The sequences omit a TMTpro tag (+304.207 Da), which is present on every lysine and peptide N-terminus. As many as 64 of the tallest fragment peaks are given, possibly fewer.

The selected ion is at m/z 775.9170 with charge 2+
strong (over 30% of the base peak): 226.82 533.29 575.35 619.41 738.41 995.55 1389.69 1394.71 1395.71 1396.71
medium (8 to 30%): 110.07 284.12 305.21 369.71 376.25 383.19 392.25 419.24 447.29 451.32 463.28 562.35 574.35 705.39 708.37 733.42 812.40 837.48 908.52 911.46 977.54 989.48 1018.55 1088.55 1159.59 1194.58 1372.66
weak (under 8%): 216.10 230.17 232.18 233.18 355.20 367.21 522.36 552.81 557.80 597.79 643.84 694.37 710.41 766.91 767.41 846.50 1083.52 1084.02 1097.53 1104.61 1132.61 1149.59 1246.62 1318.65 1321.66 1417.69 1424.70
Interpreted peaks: 533.29 [y(4)] | 989.48 [y(9)] | 1088.55 [y(10) +V] | 1159.59 [y(11) +A] | 392.25 [b(1) +S] | 463.28 [b(2) +A] | 562.35 [b(3) +V] | 733.42 [b(5) +GN] | 846.50 [b(6) +I] | 1018.55 [b(8) +GD] | 1149.59 [b(9) +M] | 766.91 [parent-H2O++] | 767.41 [parent-NH3++] | 305.21 [tag ion]
Call: SAVGNIGDMQVR
Est. probability: 0.99
PTMs: only the fixed ones
Intensity explained: 20%
Backbone bonds with an ion: 7 of 11
From protein: ABC transporter, ATP-binding protein (Bd1414, Q6MN48)
Protein positions: 87-98
Taxon: Bdellovibrio bacteriovorus
Order not shown by the fragments: G4-N5, G7-D8, Q10-R12

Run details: Origin (species): Bdellovibrio bacteriovorus HD100. Recorded for this sample: strain: HD100 and K-12 MG1655; material: cell pellet; genotype: wild type; medium: Ca/HEPES buffer. For digestion, trypsin was used. Instrument for these spectra: Orbitrap Fusion Lumos.